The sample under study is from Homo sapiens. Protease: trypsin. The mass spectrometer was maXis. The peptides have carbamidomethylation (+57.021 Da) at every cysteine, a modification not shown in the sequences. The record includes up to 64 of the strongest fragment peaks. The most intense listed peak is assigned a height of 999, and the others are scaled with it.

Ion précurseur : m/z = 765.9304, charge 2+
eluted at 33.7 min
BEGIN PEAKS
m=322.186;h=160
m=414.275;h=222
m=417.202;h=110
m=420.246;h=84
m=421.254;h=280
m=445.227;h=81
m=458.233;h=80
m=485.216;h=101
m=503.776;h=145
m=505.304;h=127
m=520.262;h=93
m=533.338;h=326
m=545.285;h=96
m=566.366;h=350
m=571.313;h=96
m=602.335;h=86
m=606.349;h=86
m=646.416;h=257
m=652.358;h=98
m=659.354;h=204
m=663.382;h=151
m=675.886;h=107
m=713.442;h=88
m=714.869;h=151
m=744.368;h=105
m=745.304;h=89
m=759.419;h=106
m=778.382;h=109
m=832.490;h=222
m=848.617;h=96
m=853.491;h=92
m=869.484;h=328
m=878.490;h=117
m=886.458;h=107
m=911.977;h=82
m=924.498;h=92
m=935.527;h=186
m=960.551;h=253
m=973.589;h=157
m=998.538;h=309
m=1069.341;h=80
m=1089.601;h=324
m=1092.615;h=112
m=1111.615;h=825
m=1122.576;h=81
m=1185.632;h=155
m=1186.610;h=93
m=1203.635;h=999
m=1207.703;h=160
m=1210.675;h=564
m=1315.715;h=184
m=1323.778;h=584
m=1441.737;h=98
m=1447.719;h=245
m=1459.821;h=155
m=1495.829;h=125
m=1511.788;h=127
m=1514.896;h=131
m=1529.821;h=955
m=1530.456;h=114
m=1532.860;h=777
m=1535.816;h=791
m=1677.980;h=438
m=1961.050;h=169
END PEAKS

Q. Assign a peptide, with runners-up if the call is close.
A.
* TLINEQWLLTTAK (almost certain, 99%)

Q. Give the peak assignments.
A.
* 420.246 = y4
* 533.338 = y5
* 646.416 = y6
* 832.490 = y7
* 960.551 = y8
* 1089.601 = y9
* 1203.635 = y10
* 571.313 = b5
* 998.538 = b8
* 1111.615 = b9
* 1185.632 = y10-18
* 1186.610 = y10-17

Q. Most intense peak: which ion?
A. The ion y10 gives the peak at m/z 1203.635; it corresponds to the last 10 residues (NEQWLLTTAK), charge 1+.